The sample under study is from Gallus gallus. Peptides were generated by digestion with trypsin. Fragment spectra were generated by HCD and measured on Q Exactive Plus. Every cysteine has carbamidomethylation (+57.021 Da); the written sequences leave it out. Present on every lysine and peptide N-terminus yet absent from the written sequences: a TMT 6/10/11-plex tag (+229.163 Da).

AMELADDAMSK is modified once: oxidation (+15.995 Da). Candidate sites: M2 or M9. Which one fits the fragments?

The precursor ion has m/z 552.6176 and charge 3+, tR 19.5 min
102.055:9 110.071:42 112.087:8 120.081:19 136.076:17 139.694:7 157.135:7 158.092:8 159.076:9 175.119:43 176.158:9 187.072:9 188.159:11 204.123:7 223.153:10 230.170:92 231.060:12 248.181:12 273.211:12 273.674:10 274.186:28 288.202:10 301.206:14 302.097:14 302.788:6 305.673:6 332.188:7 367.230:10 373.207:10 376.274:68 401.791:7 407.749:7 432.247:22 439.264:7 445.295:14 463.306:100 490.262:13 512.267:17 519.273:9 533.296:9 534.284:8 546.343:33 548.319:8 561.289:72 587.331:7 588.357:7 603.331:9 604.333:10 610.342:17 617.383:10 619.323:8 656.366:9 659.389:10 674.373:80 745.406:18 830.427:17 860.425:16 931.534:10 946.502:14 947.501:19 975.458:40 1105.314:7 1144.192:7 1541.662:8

The site is M9, that is, AMELADDAM[Oxidation]SK. What is seen for b3 at 561.289, b4 at 674.373 and b7 at 975.458 fits M9 and does not fit M2.

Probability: 0.99
Peaks accounted for:
* 102.055 = immonium E
* 159.076 = AD-28 internal
* 187.072 = AD internal
* 223.153 = y2-18^2
* 230.170 = cleaved tag
* 231.060 = DD internal
* 273.211 = a1
* 273.674 = y3-64^2
* 301.206 = b1
* 302.097 = ADD internal
* 305.673 = y3^2
* 332.188 = y4-18^2
* 376.274 = y1
* 432.247 = b2
* 445.295 = y2-18
* 463.306 = y2
* 533.296 = a3
* 546.343 = y3-64
* 561.289 = b3
* 610.342 = y3
* 617.383 = y4-64
* 656.366 = b4-18
* 674.373 = b4
* 745.406 = b5
* 860.425 = b6
* 975.458 = b7